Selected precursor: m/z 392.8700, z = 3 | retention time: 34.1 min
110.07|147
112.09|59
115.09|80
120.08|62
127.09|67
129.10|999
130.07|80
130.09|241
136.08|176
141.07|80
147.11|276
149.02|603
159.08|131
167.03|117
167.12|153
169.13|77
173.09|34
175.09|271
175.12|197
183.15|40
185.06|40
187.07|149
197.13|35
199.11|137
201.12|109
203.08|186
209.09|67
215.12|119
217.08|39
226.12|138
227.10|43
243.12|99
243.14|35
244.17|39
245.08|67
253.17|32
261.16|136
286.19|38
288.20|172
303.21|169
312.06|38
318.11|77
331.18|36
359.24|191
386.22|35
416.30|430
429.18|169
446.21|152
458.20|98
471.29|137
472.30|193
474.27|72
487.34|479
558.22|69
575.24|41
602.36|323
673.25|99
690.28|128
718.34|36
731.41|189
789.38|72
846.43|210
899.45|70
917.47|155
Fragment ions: 147.11 -> y1+; 303.21 -> y2+; 416.30 -> y3+; 487.34 -> y4+; 244.17 -> y4++; 602.36 -> y5+; 731.41 -> y6+; 846.43 -> y7+; 917.47 -> y8+; 331.18 -> b3+; 446.21 -> b4+; 575.24 -> b5+; 690.28 -> b6+; 129.10 -> y1-H2O+; 130.09 -> y1-NH3+; 286.19 -> y2-NH3+; 899.45 -> y8-H2O+; 243.12 -> b2-NH3+; 429.18 -> b4-NH3+; 558.22 -> b5-NH3+; 673.25 -> b6-NH3+; 318.11 -> internal-MAD; 112.09 -> imm. R-NH3
Sequence: KMADEDALRK 0.90
Theoretical neutral mass: 1175.5969 Da
Precursor error: -7.4 ppm
Cleavages seen: 8 of 9
From protein: E3 ubiquitin-protein ligase BRE1A (RNF20, Q5VTR2)
Observed mass: 1175.588 Da
Stretches of unproven order: K1-M2

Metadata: The analysed material came from Homo sapiens. Recorded for this sample: strain: HEK293T; material: cells; method: Q Exactive, data-dependent MS/MS. The protease here was trypsin. MS/MS fragmentation: HCD.